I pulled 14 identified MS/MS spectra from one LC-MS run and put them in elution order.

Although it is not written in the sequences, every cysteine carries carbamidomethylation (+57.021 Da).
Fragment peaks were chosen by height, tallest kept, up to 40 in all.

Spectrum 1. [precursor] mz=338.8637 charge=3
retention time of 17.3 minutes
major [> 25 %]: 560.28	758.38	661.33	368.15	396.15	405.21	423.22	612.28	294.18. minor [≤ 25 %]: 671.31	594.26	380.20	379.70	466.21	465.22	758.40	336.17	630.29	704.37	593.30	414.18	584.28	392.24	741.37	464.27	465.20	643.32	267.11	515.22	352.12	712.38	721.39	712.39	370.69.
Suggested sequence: KKPTHEFK
ID confidence: 0.99
Elemental formula: C47H75N13O12 | Monoisotopic mass: 1013.5658 Da | Precursor error: +3.4 ppm | Backbone bonds with an ion: 5 of 7 | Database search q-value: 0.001
Identified fragments:
ion	m/z
int(HE)	267.11
y2	294.18
int(PTH)	336.17
int(THE)	368.15
y6-H2O++	370.69
y6++	379.70
y3-H2O	405.21
y3	423.22
int(THEF)	515.22
y4	560.28
int(PTHEF)	612.28
y5-H2O	643.32
y5	661.33
b6-NH3	704.37
b6	721.39
y6	758.38

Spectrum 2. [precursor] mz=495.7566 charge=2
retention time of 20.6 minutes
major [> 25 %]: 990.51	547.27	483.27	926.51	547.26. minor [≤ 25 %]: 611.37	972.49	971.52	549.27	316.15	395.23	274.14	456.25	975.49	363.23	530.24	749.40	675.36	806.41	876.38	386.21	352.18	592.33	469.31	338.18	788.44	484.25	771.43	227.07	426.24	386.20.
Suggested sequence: SDLKPGAM[Oxidation]R
ID confidence: 0.90
Elemental formula: C40H71N13O14S | Monoisotopic mass: 989.4964 Da | Precursor error: +2.3 ppm | Backbone bonds with an ion: 3 of 8 | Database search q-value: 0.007
Identified fragments:
ion	m/z
y5++	274.14
b3	316.15
y6++	338.18
y7-NH3++	386.21
b4-H2O	426.24
y5-CH4SO	483.27
y5-NH3	530.24
y5	547.27
y6-CH4SO	611.37
y6	675.36
y7-NH3	771.43
y7	788.44
parent	990.51

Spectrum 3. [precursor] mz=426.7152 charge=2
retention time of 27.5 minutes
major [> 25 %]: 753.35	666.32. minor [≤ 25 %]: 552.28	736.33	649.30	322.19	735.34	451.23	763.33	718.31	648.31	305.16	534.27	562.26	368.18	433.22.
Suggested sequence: VSNTEFR
ID confidence: 0.99
Elemental formula: C36H57N11O13 | Monoisotopic mass: 851.4137 Da | Precursor error: +2.5 ppm | Backbone bonds with an ion: 5 of 6 | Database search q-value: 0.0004
Identified fragments:
ion	m/z
y2-NH3	305.16
y2	322.19
y6-H2O++	368.18
y3-H2O	433.22
y3	451.23
y4-H2O	534.27
y4	552.28
y5-H2O	648.31
y5-NH3	649.30
y5	666.32
y6-H2O	735.34
y6-NH3	736.33
y6	753.35

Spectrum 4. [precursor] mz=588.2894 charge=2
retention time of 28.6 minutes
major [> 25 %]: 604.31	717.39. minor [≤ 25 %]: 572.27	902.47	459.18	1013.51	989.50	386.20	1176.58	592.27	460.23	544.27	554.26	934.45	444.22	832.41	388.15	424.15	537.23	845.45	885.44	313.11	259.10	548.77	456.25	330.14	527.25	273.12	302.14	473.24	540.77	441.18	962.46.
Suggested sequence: ADSGQLPSTGSR
ID confidence: 0.90
Elemental formula: C46H78N16O20 | Monoisotopic mass: 1174.5578 Da | Precursor error: +5.5 ppm | Backbone bonds with an ion: 5 of 11 | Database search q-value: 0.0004
Identified fragments:
ion	m/z
int(SGQ)	273.12
b4-H2O	313.11
int(SGQL)	386.20
int(DSGQ)	388.15
b5-H2O	441.18
b5	459.18
a6	544.27
b6-H2O	554.26
b6	572.27
y6	604.31
y7	717.39
y8	845.45
y9-NH3	885.44
y9	902.47
y10	989.50

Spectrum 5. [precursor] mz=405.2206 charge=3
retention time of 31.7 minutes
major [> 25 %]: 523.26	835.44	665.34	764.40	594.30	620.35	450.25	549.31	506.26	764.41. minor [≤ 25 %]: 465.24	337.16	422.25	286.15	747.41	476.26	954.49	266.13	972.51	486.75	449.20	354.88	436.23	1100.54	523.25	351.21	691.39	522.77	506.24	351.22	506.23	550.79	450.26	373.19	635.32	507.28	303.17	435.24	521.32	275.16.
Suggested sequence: LGAHAVAAGYQR
ID confidence: 0.99
Elemental formula: C53H84N18O15 | Monoisotopic mass: 1212.6364 Da | Precursor error: +3.0 ppm | Backbone bonds with an ion: 7 of 11 | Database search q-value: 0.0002
Identified fragments:
ion	m/z
int(GAH)	266.13
b6++	275.16
y2-NH3	286.15
int(GAHA)	337.16
a5	422.25
b5	450.25
y9++	486.75
y4-NH3	506.23
a6	521.32
y4	523.26
b6	549.31
y11++	550.79
y5	594.30
b7	620.35
y6	665.34
b8	691.39
y7	764.40
y8	835.44

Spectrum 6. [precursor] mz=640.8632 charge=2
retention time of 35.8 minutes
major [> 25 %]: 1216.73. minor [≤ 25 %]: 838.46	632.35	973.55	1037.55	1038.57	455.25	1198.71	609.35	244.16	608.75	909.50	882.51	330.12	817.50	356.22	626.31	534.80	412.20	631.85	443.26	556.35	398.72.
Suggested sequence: GRPAPM[Oxidation]VLAQPK
ID confidence: 0.90
Elemental formula: C56H97N17O15S | Monoisotopic mass: 1279.7071 Da | Precursor error: +3.7 ppm | Backbone bonds with an ion: 5 of 11 | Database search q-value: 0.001
Identified fragments:
ion	m/z
y2	244.16
y4	443.26
b9++	455.25
y5	556.35
b6	626.31
parent-H2O++	631.85
parent-NH3++	632.35
b8	838.46
b9	909.50
b10-CH4SO	973.55
b10	1037.55

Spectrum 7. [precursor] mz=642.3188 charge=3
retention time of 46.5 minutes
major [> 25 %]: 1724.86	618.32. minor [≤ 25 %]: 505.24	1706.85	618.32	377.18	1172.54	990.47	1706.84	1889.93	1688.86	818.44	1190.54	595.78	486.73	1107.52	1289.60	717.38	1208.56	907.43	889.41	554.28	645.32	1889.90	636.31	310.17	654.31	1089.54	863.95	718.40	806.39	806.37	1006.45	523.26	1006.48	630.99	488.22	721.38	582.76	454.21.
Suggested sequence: AEPGEHLSGGATTVLQSDR
ID confidence: 0.90
Elemental formula: C79H129N25O31 | Monoisotopic mass: 1923.9286 Da | Precursor error: +3.1 ppm | Backbone bonds with an ion: 8 of 18 | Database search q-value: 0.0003
Identified fragments:
ion	m/z
y3	377.18
y4-NH3	488.22
y4	505.24
b13-H2O++	595.78
y5	618.32
parent-H2O+++	636.31
b14-H2O++	645.32
b14++	654.31
y6	717.38
y14++	721.38
y7	818.44
b11	1006.45
b12	1107.52
b13-H2O	1190.54
b13	1208.56
b14-H2O	1289.60
y17-H2O	1706.85
y17	1724.86

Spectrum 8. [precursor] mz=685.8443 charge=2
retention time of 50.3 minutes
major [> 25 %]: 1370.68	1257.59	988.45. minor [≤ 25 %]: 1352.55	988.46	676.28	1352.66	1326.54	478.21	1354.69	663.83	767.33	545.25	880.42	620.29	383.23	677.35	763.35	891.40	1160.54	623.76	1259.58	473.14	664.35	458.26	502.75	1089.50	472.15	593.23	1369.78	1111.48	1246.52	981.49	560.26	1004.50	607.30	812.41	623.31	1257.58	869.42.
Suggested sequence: IPATPQVADMGDR
ID confidence: 0.99
Elemental formula: C57H95N17O20S | Monoisotopic mass: 1369.6660 Da | Precursor error: +5.9 ppm | Backbone bonds with an ion: 7 of 12 | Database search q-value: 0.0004
Identified fragments:
ion	m/z
b4	383.23
y4	478.21
y10++	545.25
y5	593.23
y12-H2O++	620.29
y8	891.40
y9	988.45
y10	1089.50
y11	1160.54
y12	1257.59
parent	1370.68

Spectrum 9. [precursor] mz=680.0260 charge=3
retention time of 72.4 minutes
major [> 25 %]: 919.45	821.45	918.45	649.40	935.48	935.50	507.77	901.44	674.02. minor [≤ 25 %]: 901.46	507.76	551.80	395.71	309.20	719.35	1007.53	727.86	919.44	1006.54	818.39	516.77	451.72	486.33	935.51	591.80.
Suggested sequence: DKPSFSGVTLANGDYVVIR
ID confidence: 0.90
Elemental formula: C91H144N24O29 | Monoisotopic mass: 2037.0531 Da | Precursor error: +1.5 ppm | Backbone bonds with an ion: 8 of 18 | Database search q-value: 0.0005
Identified fragments:
ion	m/z
b9-NH3++	451.72
y4	486.33
b10-H2O++	507.77
b10++	516.77
y10-NH3++	551.80
y5	649.40
parent-H2O+++	674.02
b7	719.35
b8	818.39
y7	821.45
b9-H2O	901.44
y8-NH3	918.45
b9	919.45
y8	935.50
y9	1006.54

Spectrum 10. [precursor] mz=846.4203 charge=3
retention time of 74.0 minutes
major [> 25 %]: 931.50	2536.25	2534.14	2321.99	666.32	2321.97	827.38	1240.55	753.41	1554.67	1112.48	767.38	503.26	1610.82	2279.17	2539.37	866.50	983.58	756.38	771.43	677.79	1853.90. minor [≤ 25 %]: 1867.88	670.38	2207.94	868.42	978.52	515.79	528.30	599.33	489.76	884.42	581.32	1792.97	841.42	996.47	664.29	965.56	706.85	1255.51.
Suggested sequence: VLSLDAATIVGEQQDETTYNVDR
ID confidence: 0.99
Elemental formula: C107H173N29O42 | Monoisotopic mass: 2536.2293 Da | Precursor error: +3.9 ppm | Backbone bonds with an ion: 12 of 22 | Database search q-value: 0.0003
Identified fragments:
ion	m/z
y4	503.26
b5	528.30
b6-H2O	581.32
b6	599.33
y5	666.32
b7	670.38
b8-H2O	753.41
y6	767.38
b8	771.43
y14++	827.38
b9-H2O	866.50
y7	868.42
b10-H2O	965.56
b10	983.58
y18-H2O++	996.47
y9	1112.48
y10	1240.55
y13	1554.67
b18-H2O	1853.90
y16	1867.88

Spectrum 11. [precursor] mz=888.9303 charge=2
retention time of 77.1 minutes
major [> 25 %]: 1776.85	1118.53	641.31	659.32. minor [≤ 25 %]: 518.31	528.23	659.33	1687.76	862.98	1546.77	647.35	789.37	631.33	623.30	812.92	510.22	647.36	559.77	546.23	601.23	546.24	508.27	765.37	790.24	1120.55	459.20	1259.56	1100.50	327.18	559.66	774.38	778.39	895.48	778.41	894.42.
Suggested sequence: ETLDSLPQDMEPVFR
ID confidence: 0.90
Elemental formula: C77H121N19O27S | Monoisotopic mass: 1775.8400 Da | Precursor error: +3.4 ppm | Backbone bonds with an ion: 6 of 14 | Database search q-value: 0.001
Identified fragments:
ion	m/z
y4	518.31
b5-H2O	528.23
b5	546.24
y9++	559.77
int(PQDME)	601.23
a6	631.33
b6-H2O	641.31
y5	647.35
b6	659.32
y13-NH3++	765.37
y6	778.39
y9	1118.53
b11	1259.56
y13	1546.77
parent	1776.85

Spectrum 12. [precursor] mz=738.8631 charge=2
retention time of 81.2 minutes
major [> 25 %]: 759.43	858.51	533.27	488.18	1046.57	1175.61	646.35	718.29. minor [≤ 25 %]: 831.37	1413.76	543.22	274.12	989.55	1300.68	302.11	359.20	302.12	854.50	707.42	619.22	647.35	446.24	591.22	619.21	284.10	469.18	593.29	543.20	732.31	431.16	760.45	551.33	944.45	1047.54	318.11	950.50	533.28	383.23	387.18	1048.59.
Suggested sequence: DWEGMVLLSSSPR
ID confidence: 0.99
Elemental formula: C64H101N17O21S | Monoisotopic mass: 1475.7079 Da | Precursor error: +2.6 ppm | Backbone bonds with an ion: 9 of 12 | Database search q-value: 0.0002 | Source protein: Uncharacterized protein (A0A6M4B741)
Identified fragments:
ion	m/z
a2	274.12
b2-H2O	284.10
b2	302.11
int(EGM)	318.11
y3	359.20
b3	431.16
y4	446.24
b4	488.18
y5	533.27
a5	591.22
b5	619.22
y6	646.35
b6	718.29
y7	759.43
b7	831.37
y8	858.51
b8	944.45
y9	989.55
y10	1046.57
y11	1175.61

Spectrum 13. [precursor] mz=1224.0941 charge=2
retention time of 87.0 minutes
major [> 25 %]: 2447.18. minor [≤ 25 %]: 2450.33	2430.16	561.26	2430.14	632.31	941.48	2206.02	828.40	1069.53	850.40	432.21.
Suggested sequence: LQSEQNQLQAELSQFAAEAADR
ID confidence: 0.90
Elemental formula: C102H163N31O39 | Monoisotopic mass: 2446.1724 Da | Precursor error: +0.5 ppm | Backbone bonds with an ion: 7 of 21 | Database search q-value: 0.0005 | Source protein: Holin (A0A6M4B9V0)
Identified fragments:
ion	m/z
y5	561.26
y6	632.31
b7	828.40
y8	850.40
b8	941.48
b9	1069.53
y20	2206.02
parent	2447.18

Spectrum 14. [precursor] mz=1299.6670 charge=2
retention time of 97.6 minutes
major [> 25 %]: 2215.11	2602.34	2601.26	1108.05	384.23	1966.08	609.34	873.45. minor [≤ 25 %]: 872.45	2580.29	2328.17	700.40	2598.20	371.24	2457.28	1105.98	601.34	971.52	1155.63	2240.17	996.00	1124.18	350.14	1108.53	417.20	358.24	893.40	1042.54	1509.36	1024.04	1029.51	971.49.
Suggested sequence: AAQLPQPFDSMIGSLAVGDVTEPVR
ID confidence: 0.90
Elemental formula: C114H184N30O37S | Monoisotopic mass: 2597.3159 Da | Precursor error: +1.3 ppm | Backbone bonds with an ion: 11 of 24 | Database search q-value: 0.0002
Identified fragments:
ion	m/z
y3	371.24
b4	384.23
y5	601.34
b6	609.34
y6	700.40
y8	872.45
y17++	873.45
y9	971.52
y10	1042.54
y21++	1108.05
y11	1155.63
y21	2215.11
y22	2328.17

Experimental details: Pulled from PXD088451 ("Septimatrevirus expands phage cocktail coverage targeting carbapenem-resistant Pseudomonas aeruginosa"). Proteins were digested with trypsin. The mass spectrometer was timsTOF HT.